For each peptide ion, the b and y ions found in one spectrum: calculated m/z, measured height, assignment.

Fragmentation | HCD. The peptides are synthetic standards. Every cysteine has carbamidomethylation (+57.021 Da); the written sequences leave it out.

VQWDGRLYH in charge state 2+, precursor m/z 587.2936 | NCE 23
156.08 40% [y1]
228.13 54% [b2]
319.14 5% [y2]
414.21 5% [b3]
432.22 2% [y3]
473.73 22% [y7++]
509.76 1% [b8++]
529.24 19% [b4]
537.76 30% [y8++]
645.35 14% [y5]
742.36 1% [b6]
760.37 20% [y6]
855.45 5% [b7]
946.45 100% [y7]
1018.51 37% [b8]
1074.51 2% [y8]

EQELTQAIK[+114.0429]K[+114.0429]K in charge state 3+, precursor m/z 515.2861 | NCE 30
147.11 14% [y1]
258.11 12% [b2]
316.20 13% [y3++]
372.74 19% [y4++]
387.15 4% [b3]
389.25 27% [y2]
408.26 18% [y5++]
472.29 15% [y6++]
500.24 3% [b4]
522.81 100% [y7++]
579.35 37% [y8++]
631.39 67% [y3]
643.88 47% [y9++]
699.37 9% [b10++]
744.47 40% [y4]
800.38 3% [b7]
815.51 63% [y5]
943.57 11% [y6]
1044.62 11% [y7]

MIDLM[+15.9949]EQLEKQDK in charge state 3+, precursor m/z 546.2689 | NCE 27
147.11 4% [y1]
245.13 11% [b2]
360.16 4% [b3]
509.26 3% [y8++]
518.29 4% [y4]
582.78 5% [y9++]
639.32 13% [y10++]
647.34 4% [y5]
688.33 4% [b11++]
696.84 100% [y11++]
753.38 40% [y12++]
760.42 3% [y6]
888.48 2% [y7]
1017.52 4% [y8]

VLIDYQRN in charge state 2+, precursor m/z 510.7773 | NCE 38
213.16 49% [b2]
289.16 9% [y2]
417.22 14% [y3]
580.28 100% [y4]
695.31 100% [y5]
808.39 99% [y6]
921.48 19% [y7]

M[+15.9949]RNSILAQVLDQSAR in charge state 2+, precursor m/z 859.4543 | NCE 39
175.12 43% [y1]
246.16 6% [y2]
304.14 2% [b2]
333.19 7% [y3]
401.72 2% [b7++]
461.25 100% [y4]
465.74 1% [b8++]
576.27 9% [y5]
618.30 2% [b5]
689.36 11% [y6]
731.39 3% [b6]
785.94 28% [y14++]
788.43 11% [y7]
802.42 3% [b7]
916.48 12% [y8]
930.48 4% [b8]
987.52 29% [y9]
1100.61 32% [y10]
1213.69 8% [y11]
1257.66 1% [b11]
1300.72 10% [y12]
1414.76 13% [y13]

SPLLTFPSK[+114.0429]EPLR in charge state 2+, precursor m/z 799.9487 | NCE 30
175.12 3% [y1]
185.09 11% [b2]
298.18 39% [b3]
385.26 8% [y3]
411.26 16% [b4]
470.76 8% [y7++]
512.31 11% [b5]
514.30 4% [y4]
544.30 3% [y8++]
651.36 3% [y10++]
659.38 4% [b6]
756.44 5% [y5]
843.47 5% [y6]
940.52 100% [y7]
1087.59 38% [y8]
1188.64 48% [y9]
1301.72 13% [y10]
1414.81 5% [y11]

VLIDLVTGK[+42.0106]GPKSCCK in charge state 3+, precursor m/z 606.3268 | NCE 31
147.11 4% [y1]
213.16 57% [b2]
307.14 7% [y2]
326.24 2% [b3]
418.69 2% [y7++]
441.27 13% [b4]
467.17 4% [y3]
503.74 5% [y8++]
532.25 20% [y9++]
554.21 10% [y4]
554.35 2% [b5]
582.78 70% [y10++]
632.31 61% [y11++]
682.30 2% [y5]
688.85 46% [y12++]
746.37 92% [y13++]
779.35 14% [y6]
802.91 100% [y14++]
836.38 33% [y7]
859.45 11% [y15++]
1006.48 7% [y8]
1063.50 25% [y9]
1164.55 42% [y10]
1263.62 6% [y11]

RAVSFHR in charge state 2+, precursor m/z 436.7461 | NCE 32
175.12 100% [y1]
312.18 6% [y2]
327.21 2% [b3]
349.69 10% [b6++]
358.70 6% [y6++]
414.25 7% [b4]
459.25 4% [y3]
546.28 15% [y4]
561.31 43% [b5]
645.35 20% [y5]
698.37 44% [b6]
716.38 36% [y6]

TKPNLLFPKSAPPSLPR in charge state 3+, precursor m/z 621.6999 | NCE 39
175.12 6% [y1]
230.15 16% [b2]
272.17 10% [y2]
285.17 9% [y5++]
333.70 20% [y6++]
369.22 2% [y7++]
385.26 2% [y3]
476.78 4% [y9++]
525.31 11% [y10++]
554.33 1% [b5]
569.34 37% [y5]
598.84 5% [y11++]
599.35 3% [b11++]
655.39 1% [y12++]
666.39 63% [y6]
711.93 2% [y13++]
737.43 18% [y7]
768.95 2% [y14++]
814.48 2% [b7]
817.47 12% [y15++]
824.46 45% [y8]
952.56 12% [y9]
1049.61 100% [y10]
1196.68 29% [y11]
1197.70 14% [b11]
1309.76 8% [y12]
1422.85 2% [y13]

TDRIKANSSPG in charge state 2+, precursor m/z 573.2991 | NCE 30
173.09 100% [y2]
217.08 1% [b2]
260.12 11% [y3]
373.18 3% [b3]
400.22 2% [b7++]
443.74 3% [b8++]
465.26 8% [y9++]
486.27 5% [b4]
487.26 21% [b9++]
532.24 1% [y6]
535.78 5% [b10++]
614.36 6% [b5]
685.40 3% [b6]
799.44 5% [b7]
886.47 6% [b8]
973.51 43% [b9]

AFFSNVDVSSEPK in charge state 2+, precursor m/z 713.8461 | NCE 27
147.11 2% [y1]
219.11 67% [b2]
244.17 41% [y2]
366.18 18% [b3]
373.21 4% [y3]
453.21 6% [b4]
460.24 9% [y4]
487.74 3% [y9++]
531.26 2% [y10++]
547.27 38% [y5]
567.26 4% [b5]
604.79 23% [y11++]
646.34 20% [y6]
666.32 10% [b6]
678.33 4% [y12++]
761.37 100% [y7]
781.35 3% [b7]
860.44 43% [y8]
880.42 2% [b8]
974.48 51% [y9]
1061.51 100% [y10]
1208.58 70% [y11]

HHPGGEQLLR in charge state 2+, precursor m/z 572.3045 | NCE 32
175.12 2% [y1]
275.13 47% [b2]
435.25 6% [y8++]
503.78 10% [y9++]
529.35 2% [y4]
772.43 4% [y7]
869.48 100% [y8]
1006.54 2% [y9]